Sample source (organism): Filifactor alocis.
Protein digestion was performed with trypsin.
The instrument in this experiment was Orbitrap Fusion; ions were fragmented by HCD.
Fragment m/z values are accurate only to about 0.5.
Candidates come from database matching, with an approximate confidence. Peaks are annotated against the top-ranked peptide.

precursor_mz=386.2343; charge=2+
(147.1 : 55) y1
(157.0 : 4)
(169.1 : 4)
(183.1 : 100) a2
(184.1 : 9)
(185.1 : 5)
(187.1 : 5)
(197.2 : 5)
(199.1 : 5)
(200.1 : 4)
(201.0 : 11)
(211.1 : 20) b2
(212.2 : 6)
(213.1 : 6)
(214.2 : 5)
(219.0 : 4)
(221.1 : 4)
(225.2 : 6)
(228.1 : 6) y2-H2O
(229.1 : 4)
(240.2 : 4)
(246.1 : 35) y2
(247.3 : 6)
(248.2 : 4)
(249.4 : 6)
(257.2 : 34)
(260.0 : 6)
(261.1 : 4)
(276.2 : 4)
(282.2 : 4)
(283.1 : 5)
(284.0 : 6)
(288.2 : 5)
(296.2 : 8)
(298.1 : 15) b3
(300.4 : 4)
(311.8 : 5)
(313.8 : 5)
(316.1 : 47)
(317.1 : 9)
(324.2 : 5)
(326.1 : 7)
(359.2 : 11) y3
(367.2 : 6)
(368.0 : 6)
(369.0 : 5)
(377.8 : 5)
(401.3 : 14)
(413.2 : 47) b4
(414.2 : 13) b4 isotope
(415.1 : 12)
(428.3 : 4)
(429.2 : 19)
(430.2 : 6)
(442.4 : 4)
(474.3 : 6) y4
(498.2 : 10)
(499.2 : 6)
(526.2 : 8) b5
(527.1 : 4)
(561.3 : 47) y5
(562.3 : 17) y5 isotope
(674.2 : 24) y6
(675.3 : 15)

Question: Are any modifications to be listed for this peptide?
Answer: No, none to report.

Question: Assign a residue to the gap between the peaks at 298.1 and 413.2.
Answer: The interval measures 115.1 and matches aspartate (D), residue mass 115.0.

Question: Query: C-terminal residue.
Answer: Lysine (K).

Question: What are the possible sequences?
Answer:
1. PISDIVK	strong

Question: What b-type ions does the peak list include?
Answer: b2, b3, b4 and b5.

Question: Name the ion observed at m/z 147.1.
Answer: The m/z 147.1 peak is y1, meaning the last residue (K), charge 1+.